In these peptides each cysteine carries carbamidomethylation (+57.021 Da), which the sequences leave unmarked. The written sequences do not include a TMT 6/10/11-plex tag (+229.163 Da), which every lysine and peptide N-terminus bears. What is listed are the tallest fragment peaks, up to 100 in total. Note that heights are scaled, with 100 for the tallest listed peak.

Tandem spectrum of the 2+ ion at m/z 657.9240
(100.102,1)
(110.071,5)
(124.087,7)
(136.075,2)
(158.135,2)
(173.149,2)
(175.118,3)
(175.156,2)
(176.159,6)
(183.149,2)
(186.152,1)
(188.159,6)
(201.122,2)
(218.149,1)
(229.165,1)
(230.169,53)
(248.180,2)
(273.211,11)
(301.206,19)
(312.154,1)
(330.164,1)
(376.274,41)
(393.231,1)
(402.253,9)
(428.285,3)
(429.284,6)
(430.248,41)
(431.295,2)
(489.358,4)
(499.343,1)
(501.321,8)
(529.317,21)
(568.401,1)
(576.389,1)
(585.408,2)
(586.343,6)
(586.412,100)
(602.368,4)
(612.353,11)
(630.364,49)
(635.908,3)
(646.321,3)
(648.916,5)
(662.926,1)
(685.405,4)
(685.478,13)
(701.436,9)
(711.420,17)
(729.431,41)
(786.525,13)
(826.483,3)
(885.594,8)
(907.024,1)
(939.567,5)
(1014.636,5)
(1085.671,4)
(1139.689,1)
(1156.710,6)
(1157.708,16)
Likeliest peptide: AEVTVPIK 0.99
Modifications: only the fixed ones
Monoisotopic mass: 1313.8324 Da
Mass error: +0.8 ppm
Matched intensity: 82%
Bond coverage: 7 of 7
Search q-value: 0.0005
Protein match: K Homology domain-containing protein (NEMVEDRAFT_v1g247556, A7SUX0)
Position in protein: 408-415
Protein's organism: Nematostella vectensis
Observed mass: 1313.833 Da
Peak assignments:
y3	586.412
tag ion	230.169
b4	630.364
b5	729.431
y1	376.274
b2	430.248
b3	529.317
b1	301.206
b5-18	711.420
y5	786.525
y4	685.478
b4-18	612.353
a1	273.211
a2	402.253
a5	701.436
a3	501.321
y6	885.594
p-18^2	648.916
y7	1014.636
b7	939.567
y2	489.358
a4	602.368
b6	826.483
int(VT)	201.122
y3-18	568.401
int(EVT-18)	312.154
int(EVT)	330.164

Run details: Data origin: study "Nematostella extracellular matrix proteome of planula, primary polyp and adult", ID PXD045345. This sample is of Nematostella vectensis origin. Sample details: material: decellularized mesoglea (extracellular matrix). Enzyme used for proteolysis: trypsin. Instrument: Q Exactive.